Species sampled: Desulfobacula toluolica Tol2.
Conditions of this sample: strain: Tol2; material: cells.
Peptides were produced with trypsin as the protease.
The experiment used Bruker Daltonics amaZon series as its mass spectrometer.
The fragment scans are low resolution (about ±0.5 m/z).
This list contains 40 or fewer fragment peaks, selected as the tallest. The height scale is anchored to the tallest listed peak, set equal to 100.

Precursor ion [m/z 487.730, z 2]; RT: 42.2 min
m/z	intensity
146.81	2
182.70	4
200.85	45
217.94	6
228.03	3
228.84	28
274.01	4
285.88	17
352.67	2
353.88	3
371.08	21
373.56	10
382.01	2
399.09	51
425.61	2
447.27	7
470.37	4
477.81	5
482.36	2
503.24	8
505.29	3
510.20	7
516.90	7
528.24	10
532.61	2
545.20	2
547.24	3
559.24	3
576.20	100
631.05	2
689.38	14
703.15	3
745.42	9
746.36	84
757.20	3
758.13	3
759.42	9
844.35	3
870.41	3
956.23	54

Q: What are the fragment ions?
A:
217.94  y2
447.27  y4
576.20  y5
689.38  y6
746.36  y7
373.56  y7^2
228.84  b2
285.88  b3
399.09  b4
528.24  b5
757.20  b7
559.24  y5-NH3
510.20  b5-H2O
200.85  a2
371.08  a4

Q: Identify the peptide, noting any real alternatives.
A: DLGIENDAK - high, 99%

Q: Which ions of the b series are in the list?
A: b2, b3, b4, b5 and b7.